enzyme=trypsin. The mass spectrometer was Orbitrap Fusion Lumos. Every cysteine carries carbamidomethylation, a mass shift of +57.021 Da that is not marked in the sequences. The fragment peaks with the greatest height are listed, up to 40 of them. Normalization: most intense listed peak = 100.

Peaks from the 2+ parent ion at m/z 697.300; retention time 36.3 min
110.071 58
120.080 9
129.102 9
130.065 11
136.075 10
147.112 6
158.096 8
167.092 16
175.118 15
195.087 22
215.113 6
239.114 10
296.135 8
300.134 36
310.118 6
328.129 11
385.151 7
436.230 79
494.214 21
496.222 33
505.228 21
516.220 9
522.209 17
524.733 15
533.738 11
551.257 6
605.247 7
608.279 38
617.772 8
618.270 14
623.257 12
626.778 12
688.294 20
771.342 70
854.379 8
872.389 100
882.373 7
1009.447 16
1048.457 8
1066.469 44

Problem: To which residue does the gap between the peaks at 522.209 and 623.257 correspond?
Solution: Difference 101.048, in line with threonine (T) (residue mass 101.048).

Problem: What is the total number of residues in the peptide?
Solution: 12 residues long.

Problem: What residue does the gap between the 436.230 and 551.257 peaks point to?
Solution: Measured gap 115.027 versus residue mass 115.027: a match to aspartate (D).

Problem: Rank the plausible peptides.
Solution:
1. [Delta:H(2)C(2)]-DWGHTYGDGFGR (probable, 90%)

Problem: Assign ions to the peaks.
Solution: 175.118 (y1); 436.230 (y4); 551.257 (y5); 608.279 (y6); 771.342 (y7); 872.389 (y8); 1009.447 (y9); 505.228 (y9++); 1066.469 (y10); 533.738 (y10++); 626.778 (y11++); 328.129 (b2); 385.151 (b3); 522.209 (b4); 623.257 (b5); 215.113 (y2-NH3); 854.379 (y8-H2O); 496.222 (y9-H2O++); 1048.457 (y10-H2O); 524.733 (y10-H2O++); 617.772 (y11-H2O++); 618.270 (y11-NH3++); 310.118 (b2-H2O); 605.247 (b5-H2O); 300.134 (a2); 494.214 (a4); 688.294 (parent-H2O++); 167.092 (int. GH-CO); 195.087 (int. GH); 239.114 (int. HT); 296.135 (int. GHT); 110.071 (immonium H); 120.080 (immonium F); 136.075 (immonium Y)

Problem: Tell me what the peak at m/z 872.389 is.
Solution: The annotation at m/z 872.389 is y8, which stands for the last 8 residues (TYGDGFGR), charge 1+.

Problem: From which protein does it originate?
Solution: Cell envelope biogenesis protein OmpA (CTM62_09110, A0A2D3L8F9), residues 1034 to 1045 (other genes whose proteins hold it: 12).

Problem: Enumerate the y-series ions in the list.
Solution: y1, y4, y5, y6, y7, y8, y9, y10 and y11.

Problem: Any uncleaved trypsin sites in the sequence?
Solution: None.